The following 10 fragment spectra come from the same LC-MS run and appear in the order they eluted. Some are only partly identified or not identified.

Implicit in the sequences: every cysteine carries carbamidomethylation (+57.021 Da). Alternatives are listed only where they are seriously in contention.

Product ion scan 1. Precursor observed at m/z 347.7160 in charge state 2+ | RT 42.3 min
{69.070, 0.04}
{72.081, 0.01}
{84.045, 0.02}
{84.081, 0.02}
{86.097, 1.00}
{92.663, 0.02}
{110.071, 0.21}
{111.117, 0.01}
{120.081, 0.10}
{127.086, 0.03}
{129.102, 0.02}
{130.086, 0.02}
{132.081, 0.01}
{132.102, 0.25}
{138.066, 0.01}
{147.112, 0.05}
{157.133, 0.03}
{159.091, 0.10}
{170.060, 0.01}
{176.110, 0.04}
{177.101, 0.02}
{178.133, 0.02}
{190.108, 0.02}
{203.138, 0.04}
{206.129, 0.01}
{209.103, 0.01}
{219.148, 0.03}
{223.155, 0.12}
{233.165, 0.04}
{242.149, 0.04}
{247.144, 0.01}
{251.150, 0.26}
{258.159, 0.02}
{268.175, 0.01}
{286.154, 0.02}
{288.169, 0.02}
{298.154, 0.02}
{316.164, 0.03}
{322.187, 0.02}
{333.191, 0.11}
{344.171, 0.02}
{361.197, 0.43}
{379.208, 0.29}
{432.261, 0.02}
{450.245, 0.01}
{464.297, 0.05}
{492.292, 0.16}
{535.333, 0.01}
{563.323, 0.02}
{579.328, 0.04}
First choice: not identified
Precursor neutral mass: 693.417 Da

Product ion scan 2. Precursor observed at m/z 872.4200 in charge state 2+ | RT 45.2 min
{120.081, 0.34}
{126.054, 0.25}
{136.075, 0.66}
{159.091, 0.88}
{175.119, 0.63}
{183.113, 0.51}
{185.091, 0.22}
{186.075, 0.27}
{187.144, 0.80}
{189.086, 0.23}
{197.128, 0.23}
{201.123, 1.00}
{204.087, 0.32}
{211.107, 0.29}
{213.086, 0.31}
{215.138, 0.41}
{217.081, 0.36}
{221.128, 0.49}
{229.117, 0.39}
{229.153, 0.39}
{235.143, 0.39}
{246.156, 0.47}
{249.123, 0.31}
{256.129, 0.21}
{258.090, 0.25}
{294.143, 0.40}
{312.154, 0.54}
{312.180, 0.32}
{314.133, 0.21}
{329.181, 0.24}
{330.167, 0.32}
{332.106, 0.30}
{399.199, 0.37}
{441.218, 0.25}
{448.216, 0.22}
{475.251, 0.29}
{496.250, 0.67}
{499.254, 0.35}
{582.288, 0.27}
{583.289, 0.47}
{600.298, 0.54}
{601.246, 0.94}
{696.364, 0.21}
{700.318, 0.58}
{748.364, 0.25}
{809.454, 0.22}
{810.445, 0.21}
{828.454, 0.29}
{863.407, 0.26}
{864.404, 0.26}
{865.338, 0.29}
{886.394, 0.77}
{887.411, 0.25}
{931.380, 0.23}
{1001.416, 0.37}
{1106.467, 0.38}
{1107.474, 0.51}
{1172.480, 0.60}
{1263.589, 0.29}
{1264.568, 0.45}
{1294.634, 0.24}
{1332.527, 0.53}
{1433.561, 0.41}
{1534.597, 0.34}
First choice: VYWDN[Deamidated]GAQIISPHDK
Chance of being right: 45%
Next best: VYWDNGAQ[Deamidated]IISPHDK, 5%; anything else, 50%
Precursor neutral mass: 1742.825 Da
Labelled peaks for the leading candidate:
* 136.08 = immonium Y
* 159.09 = immonium W
* 235.14 = a2
* 399.20 = y3
* 496.25 = y4
* 582.29 = y11-NH3++
* 583.29 = y5
* 696.36 = y6
* 809.45 = y7
* 863.41 = p-H2O++

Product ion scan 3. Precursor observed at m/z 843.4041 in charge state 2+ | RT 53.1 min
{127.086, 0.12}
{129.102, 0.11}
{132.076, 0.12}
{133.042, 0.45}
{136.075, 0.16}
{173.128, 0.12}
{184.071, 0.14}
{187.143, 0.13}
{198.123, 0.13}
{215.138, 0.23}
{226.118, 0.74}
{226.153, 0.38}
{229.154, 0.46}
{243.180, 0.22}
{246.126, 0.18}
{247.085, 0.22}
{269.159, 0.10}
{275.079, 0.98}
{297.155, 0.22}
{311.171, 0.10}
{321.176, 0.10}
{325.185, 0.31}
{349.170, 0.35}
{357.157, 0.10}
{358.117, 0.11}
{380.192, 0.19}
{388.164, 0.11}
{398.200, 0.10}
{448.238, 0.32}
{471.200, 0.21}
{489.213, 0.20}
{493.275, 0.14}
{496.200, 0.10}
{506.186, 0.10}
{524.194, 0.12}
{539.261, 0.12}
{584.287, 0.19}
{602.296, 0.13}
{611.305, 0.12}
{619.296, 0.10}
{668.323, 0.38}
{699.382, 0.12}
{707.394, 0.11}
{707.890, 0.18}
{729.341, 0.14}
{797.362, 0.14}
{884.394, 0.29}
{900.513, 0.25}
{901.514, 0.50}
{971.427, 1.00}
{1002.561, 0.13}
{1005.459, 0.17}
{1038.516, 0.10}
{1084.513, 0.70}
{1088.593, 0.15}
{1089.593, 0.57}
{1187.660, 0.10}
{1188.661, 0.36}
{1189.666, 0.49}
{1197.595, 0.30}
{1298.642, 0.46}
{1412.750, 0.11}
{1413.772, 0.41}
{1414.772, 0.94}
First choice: GGCITLISSEGYVSS[Formyl]K
Chance of being right: 45%
Next best: GGCITLISSEGYVS[Formyl]SK, 45%
Precursor neutral mass: 1684.794 Da
Labelled peaks for the leading candidate:
* 129.10 = y1-H2O
* 133.04 = immonium C(cam)
* 136.08 = immonium Y
* 247.09 = a3
* 275.08 = b3
* 349.17 = y3
* 388.16 = b4
* 448.24 = y4
* 471.20 = b5-H2O
* 489.21 = b5
* 584.29 = b6-H2O
* 602.30 = b6
* 611.31 = y5
* 668.32 = y6
* 797.36 = y7
* 884.39 = y8
* 971.43 = y9
* 1084.51 = y10
* 1197.60 = y11
* 1298.64 = y12

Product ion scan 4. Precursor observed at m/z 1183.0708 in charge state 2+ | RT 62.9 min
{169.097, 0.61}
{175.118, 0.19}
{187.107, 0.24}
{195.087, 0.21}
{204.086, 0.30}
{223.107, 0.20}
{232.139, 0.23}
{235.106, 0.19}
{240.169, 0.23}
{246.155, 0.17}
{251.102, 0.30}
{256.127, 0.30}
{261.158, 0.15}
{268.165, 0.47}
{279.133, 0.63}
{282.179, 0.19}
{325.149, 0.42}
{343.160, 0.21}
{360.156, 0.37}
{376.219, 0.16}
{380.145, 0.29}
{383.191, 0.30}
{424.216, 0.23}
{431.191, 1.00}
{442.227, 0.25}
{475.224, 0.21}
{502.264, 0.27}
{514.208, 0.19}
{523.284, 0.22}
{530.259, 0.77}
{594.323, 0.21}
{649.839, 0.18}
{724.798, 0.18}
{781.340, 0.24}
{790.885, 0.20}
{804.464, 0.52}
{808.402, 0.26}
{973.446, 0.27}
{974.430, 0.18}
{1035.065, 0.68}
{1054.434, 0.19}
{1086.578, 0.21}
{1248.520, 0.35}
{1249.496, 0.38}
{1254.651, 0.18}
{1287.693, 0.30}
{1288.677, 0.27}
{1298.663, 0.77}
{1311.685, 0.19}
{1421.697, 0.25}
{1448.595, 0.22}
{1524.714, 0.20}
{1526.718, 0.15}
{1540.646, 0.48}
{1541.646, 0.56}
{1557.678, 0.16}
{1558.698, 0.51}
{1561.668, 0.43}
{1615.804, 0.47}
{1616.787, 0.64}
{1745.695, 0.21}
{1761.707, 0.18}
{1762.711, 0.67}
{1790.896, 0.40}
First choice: KGDTFS[Formyl]CMVGHEALPLAFTQK
Chance of being right: 20%
Next best: KGDT[Formyl]FSCMVGHEALPLAFTQK, 15%; anything else, 65%
Precursor neutral mass: 2364.127 Da
Labelled peaks for the leading candidate:
* 169.10 = b2-NH3
* 376.22 = y3
* 523.28 = y4
* 594.32 = y5
* 724.80 = b13++
* 781.34 = b14++
* 804.46 = y7
* 1054.43 = b9
* 1248.52 = b11
* 1311.69 = y12
* 1448.60 = b13
* 1561.67 = b14

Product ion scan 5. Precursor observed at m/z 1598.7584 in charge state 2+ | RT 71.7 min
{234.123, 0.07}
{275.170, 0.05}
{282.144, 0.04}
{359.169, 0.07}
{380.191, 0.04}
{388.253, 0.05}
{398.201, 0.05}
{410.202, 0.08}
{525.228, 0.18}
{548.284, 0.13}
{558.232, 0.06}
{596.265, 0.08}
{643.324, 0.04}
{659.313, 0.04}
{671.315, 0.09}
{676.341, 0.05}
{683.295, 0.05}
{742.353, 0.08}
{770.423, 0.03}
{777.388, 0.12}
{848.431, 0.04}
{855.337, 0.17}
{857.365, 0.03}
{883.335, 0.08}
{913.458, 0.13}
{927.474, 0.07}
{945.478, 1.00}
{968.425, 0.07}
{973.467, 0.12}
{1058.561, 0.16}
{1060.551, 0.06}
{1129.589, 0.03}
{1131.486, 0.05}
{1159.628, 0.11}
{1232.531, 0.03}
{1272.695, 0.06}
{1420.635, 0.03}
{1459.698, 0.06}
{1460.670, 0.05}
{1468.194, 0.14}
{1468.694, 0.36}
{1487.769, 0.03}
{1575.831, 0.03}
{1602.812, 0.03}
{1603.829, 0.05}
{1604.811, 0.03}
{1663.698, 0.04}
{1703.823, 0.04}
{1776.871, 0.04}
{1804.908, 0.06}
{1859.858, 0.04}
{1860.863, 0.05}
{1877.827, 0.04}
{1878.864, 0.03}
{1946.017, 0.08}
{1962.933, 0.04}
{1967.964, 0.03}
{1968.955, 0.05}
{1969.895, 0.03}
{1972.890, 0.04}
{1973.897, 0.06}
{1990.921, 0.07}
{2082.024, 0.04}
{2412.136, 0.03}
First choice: NFPPSQDASGDLYTTS[Formyl]SQLTLPATQCLAGK
Chance of being right: 70%
Next best: NFPPSQDASGDLYTTSS[Formyl]QLTLPATQCLAGK, 15%; anything else, 15%
Precursor neutral mass: 3195.502 Da
Labelled peaks for the leading candidate:
* 234.12 = a2
* 275.17 = y3
* 282.14 = internal PPS
* 359.17 = b3
* 388.25 = y4
* 398.20 = internal PATQ
* 410.20 = internal PPSQ
* 525.23 = internal PPSQD
* 548.28 = y5
* 558.23 = internal PATQC
* 596.27 = internal PPSQDA
* 659.31 = y6-NH3
* 671.32 = b6
* 676.34 = y6
* 777.39 = y7
* 848.43 = y8
* 927.47 = y9-H2O
* 945.48 = y9
* 1058.56 = y10
* 1272.70 = y12
* 1468.19 = y28++
* 1468.69 = y28++ isotope
* 1487.77 = y14
* 1602.81 = y15
* 1603.83 = y15 isotope
* 1804.91 = y17
* 1967.96 = y18
* 1968.96 = y18 isotope

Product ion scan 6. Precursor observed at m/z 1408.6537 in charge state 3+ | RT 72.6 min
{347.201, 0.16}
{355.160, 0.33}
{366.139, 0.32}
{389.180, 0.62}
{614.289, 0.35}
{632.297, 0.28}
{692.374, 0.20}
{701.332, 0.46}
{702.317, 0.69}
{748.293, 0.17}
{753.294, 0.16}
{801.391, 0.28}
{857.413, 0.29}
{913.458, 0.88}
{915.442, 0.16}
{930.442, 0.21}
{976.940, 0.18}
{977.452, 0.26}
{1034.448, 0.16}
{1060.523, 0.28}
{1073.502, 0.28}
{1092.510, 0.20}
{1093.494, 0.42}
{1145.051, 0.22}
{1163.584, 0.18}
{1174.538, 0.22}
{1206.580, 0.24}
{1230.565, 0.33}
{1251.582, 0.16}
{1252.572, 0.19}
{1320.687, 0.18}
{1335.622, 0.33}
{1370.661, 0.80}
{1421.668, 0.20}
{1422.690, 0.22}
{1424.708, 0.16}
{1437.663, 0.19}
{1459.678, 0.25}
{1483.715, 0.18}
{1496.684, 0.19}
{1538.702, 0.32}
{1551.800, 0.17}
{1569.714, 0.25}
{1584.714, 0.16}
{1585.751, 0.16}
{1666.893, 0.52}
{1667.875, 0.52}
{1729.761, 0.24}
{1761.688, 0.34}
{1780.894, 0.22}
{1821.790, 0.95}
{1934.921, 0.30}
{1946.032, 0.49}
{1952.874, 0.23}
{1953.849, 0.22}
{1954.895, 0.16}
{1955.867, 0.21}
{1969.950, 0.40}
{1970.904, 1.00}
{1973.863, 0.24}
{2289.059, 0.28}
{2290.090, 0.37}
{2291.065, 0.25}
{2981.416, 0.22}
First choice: SQPN[Deamidated]LDTCAFHEQPELQKKQLCSFEIYEVPWEDR at M+1
Chance of being right: 40%
Next best: SQ[Deamidated]PNLDTCAFHEQPELQKKQLCSFEIYEVPWEDR at M+1, 20%; SQPNLDTCAFHEQPELQ[Deamidated]KKQLCSFEIYEVPWEDR at M+1, 10%; SQPNLDTCAFHEQPELQKKQLCSFEIYEVPWEDR at M+2, 10%; anything else, 20%
Precursor neutral mass: 4222.939 Da (M+1 peak)
Labelled peaks for the leading candidate:
* 355.16 = internal EQP
* 702.32 = y5
* 801.39 = y6
* 930.44 = y7
* 976.94 = y15-H2O++
* 977.45 = y15-NH3++
* 1093.49 = y8
* 1206.58 = y9
* 1335.62 = y10
* 1569.71 = y12
* 1729.76 = y13
* 1952.87 = y15-H2O
* 1953.85 = y15-NH3
* 1970.90 = y15

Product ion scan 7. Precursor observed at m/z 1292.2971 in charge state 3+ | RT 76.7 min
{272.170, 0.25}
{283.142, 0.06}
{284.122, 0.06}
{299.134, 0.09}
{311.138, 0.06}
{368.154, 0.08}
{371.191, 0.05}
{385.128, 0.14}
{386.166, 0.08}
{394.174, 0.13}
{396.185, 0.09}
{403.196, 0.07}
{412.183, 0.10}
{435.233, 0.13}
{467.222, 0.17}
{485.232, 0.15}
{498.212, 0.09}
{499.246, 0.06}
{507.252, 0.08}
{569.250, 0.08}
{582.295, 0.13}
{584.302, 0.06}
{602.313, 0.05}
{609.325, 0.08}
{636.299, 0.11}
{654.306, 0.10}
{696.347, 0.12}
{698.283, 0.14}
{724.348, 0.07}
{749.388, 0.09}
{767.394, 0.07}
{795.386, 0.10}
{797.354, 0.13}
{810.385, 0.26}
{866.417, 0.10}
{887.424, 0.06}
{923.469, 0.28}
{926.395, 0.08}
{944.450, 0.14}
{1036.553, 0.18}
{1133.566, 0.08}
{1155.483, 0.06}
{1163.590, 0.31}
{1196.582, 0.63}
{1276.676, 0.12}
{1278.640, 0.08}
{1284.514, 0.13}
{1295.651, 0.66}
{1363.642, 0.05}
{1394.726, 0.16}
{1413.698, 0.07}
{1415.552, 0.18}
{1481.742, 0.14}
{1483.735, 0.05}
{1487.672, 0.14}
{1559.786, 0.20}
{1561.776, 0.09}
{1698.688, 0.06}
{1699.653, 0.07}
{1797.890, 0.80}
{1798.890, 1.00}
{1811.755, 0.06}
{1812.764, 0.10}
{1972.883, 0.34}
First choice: TSQDITSSTETSTVLYKMPSGATPEVSR[Methyl]TEVMPSSR
Chance of being right: 10%
Next best: TSQD[Methyl]ITSSTETSTVLYKMPSGATPEVSRTEVMPSSR, 5%; TSQDITSSTETSTVLYKMPSGATPEVSRTE[Methyl]VMPSSR, 5%; TSQDITSSTE[Methyl]TSTVLYKMPSGATPEVSRTEVMPSSR, 5%; anything else, 75%
Precursor neutral mass: 3873.869 Da
Labelled peaks for the leading candidate:
* 299.13 = b3-H2O
* 403.20 = y7++
* 582.30 = y10++
* 696.35 = y12++
* 795.39 = y14++
* 1163.59 = y10

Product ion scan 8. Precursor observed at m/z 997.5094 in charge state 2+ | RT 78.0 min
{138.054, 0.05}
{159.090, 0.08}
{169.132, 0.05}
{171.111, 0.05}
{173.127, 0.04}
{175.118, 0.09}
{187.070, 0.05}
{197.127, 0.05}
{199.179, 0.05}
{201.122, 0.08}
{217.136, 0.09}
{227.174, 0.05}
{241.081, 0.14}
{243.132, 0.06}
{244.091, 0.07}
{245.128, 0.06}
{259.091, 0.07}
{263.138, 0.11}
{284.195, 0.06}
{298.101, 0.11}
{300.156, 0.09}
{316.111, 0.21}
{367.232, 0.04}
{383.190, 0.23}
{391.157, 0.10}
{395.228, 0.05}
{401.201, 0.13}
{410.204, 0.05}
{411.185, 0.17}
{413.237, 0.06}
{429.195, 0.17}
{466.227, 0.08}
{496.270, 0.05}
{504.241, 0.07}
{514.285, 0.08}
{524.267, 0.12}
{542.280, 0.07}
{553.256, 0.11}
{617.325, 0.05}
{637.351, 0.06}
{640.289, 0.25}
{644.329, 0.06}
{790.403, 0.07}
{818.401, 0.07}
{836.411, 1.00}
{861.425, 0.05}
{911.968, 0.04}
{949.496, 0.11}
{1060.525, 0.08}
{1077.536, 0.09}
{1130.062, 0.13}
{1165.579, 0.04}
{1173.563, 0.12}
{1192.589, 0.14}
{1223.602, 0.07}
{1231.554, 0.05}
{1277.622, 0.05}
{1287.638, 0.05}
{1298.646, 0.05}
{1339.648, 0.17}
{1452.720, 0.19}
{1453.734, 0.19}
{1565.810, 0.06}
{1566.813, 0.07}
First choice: EEGLILFDQIPVSSGFS[Formyl]K
Chance of being right: 80%
Next best: anything else, 20%
Precursor neutral mass: 1993.004 Da
Labelled peaks:
* 169.13 = internal PV-CO
* 171.11 = internal GL
* 187.07 = internal EG
* 197.13 = internal PV
* 199.18 = internal LI-CO
* 227.17 = internal LI
* 241.08 = b2-H2O
* 244.09 = internal DQ
* 259.09 = b2
* 284.20 = internal GLI
* 298.10 = b3-H2O
* 300.16 = internal EGL
* 316.11 = b3
* 391.16 = internal FDQ
* 401.20 = a4
* 411.19 = b4-H2O
* 413.24 = internal EGLI
* 429.20 = b4
* 466.23 = y4
* 504.24 = internal LFDQ
* 514.29 = a5
* 524.27 = b5-H2O
* 542.28 = b5
* 553.26 = y5
* 637.35 = b6-H2O
* 640.29 = y6
* 818.40 = y8-H2O
* 836.41 = y8
* 949.50 = y9
* 1060.53 = y10-NH3
* 1077.54 = y10
* 1192.59 = y11
* 1339.65 = y12
* 1452.72 = y13
* 1453.73 = y13 isotope
* 1565.81 = y14
* 1566.81 = y14 isotope

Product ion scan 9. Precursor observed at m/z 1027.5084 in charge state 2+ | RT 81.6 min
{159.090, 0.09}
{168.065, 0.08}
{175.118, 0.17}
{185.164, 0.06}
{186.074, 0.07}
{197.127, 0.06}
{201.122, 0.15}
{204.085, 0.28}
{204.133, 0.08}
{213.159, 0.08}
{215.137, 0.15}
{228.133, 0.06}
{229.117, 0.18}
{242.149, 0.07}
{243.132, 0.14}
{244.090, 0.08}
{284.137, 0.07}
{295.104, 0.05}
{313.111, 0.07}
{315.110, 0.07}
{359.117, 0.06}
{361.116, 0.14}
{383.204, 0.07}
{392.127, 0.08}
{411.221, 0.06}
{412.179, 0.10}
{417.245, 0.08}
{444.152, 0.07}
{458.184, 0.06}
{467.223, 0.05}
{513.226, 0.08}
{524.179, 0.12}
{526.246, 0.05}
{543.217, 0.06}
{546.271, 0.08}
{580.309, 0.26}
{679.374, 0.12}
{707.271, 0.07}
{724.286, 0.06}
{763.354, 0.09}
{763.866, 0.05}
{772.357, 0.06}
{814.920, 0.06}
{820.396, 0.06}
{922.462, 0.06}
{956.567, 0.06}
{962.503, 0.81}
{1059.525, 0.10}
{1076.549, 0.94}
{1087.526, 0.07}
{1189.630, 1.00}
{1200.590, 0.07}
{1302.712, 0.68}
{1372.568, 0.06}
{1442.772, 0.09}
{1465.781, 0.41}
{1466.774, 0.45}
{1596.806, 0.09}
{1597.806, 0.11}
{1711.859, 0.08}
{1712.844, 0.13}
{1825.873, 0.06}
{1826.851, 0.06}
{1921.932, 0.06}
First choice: VENS[Formyl]MYIINPWVYLER
Chance of being right: 90%
Modifications: formylation on S4
Precursor error: +2.1 ppm
Intensity explained: 72%
Precursor neutral mass: 2053.002 Da
Labelled peaks:
* 159.09 = immonium W
* 175.12 = y1
* 201.12 = a2
* 215.14 = internal LE-CO
* 228.13 = internal IN
* 229.12 = b2
* 243.13 = internal LE
* 244.09 = internal EN
* 284.14 = internal PW
* 359.12 = internal ENS[Formyl]
* 361.12 = internal NS[Formyl]M
* 383.20 = internal PWV
* 417.25 = y3
* 458.18 = b4
* 524.18 = internal NS[Formyl]MY
* 546.27 = internal PWVY
* 580.31 = y4
* 679.37 = y5
* 962.50 = y7
* 1059.53 = y8-NH3
* 1076.55 = y8
* 1189.63 = y9
* 1302.71 = y10
* 1465.78 = y11
* 1466.77 = y11 isotope
* 1596.81 = y12
* 1597.81 = y12 isotope
* 1711.86 = y13
* 1825.87 = y14

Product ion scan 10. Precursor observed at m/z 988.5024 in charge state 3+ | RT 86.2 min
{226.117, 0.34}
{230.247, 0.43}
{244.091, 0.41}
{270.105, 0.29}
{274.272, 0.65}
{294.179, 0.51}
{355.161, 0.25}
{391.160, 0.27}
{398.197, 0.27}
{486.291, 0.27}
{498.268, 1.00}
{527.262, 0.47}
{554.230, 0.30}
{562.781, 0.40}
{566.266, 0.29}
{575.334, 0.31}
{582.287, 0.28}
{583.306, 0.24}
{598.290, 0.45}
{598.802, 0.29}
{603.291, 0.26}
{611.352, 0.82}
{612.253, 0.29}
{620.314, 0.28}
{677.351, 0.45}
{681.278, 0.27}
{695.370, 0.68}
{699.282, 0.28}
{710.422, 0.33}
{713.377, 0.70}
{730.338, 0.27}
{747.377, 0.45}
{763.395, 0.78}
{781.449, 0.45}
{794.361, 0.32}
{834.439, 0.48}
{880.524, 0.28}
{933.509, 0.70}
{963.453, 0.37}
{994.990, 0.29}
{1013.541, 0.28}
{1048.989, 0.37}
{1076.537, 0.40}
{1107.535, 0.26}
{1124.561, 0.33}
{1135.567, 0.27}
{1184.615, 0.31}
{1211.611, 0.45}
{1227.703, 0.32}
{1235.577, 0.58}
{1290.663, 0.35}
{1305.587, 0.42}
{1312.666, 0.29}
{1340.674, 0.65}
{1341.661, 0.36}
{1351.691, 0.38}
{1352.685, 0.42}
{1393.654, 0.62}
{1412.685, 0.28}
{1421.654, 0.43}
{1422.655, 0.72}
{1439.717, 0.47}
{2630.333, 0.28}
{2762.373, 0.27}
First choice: TGPAATTLPDGAAAESLVES[Formyl]SEVAVIGFFK
Chance of being right: 20%
Next best: TGPAATTLPDGAAAESLVESS[Formyl]EVAVIGFFK, 20%; anything else, 60%
Precursor neutral mass: 2962.485 Da
Labelled peaks for the leading candidate:
* 226.12 = internal GPA
* 244.09 = internal DGA
* 270.11 = internal PDG
* 294.18 = y2
* 398.20 = b5
* 498.27 = y4
* 582.29 = b7-H2O
* 611.35 = y5
* 695.37 = b8-H2O
* 710.42 = y6
* 713.38 = b8
* 781.45 = y7
* 880.52 = y8
* 1124.56 = b13
* 1211.61 = y11
* 1340.67 = y12
* 1393.65 = b16-H2O
* 1439.72 = y13

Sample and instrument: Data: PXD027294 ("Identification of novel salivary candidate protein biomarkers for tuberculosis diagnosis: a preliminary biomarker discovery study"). Organism: Homo sapiens. Digestion enzyme: trypsin. Precursors were fragmented using HCD; instrument: Q Exactive.